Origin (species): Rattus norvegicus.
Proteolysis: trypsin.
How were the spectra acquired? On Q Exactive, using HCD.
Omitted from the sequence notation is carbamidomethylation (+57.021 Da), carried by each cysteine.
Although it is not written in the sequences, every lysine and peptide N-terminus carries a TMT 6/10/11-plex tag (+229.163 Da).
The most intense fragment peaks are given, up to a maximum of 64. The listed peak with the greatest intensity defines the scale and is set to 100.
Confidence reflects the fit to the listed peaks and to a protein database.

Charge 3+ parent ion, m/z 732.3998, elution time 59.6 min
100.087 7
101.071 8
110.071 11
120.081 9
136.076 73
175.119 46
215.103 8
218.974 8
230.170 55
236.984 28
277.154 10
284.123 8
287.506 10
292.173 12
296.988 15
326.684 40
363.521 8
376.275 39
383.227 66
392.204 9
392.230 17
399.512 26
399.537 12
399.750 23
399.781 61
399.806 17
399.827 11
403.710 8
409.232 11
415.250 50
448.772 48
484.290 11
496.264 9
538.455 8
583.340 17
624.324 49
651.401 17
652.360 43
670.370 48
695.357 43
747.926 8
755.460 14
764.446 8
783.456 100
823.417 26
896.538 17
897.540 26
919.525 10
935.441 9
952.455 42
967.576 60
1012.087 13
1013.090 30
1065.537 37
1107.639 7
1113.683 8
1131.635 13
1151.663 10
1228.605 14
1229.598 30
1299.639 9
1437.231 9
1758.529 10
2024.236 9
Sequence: GQPASLLAYLEQAGASPHR
Match probability: 99%
Molecular formula: C94[13C]4H156N27[15N]O29 | Error: +3.6 ppm | Matched intensity: 53% | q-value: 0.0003 | Observed mass: 2194.178 Da | Order not fixed by the main ion series: G1-Q2, P3-A4, G14-A15, P17-H18
Assigned peaks: 101.071 = immonium Q | 110.071 = immonium H | 136.076 = immonium Y | 175.119 = y1 | 230.170 = tag ion | 277.154 = YL internal | 392.204 = y3-NH3 | 409.232 = y3 | 415.250 = b2 | 496.264 = y4 | 583.340 = b4 | 624.324 = y6 | 652.360 = b5-H2O | 670.370 = b5 | 695.357 = y7 | 755.460 = a6 | 783.456 = b6 | 823.417 = y8 | 896.538 = b7 | 935.441 = y9-NH3 | 952.455 = y9 | 967.576 = b8 | 1065.537 = y10 | 1228.605 = y11 | 1299.639 = y12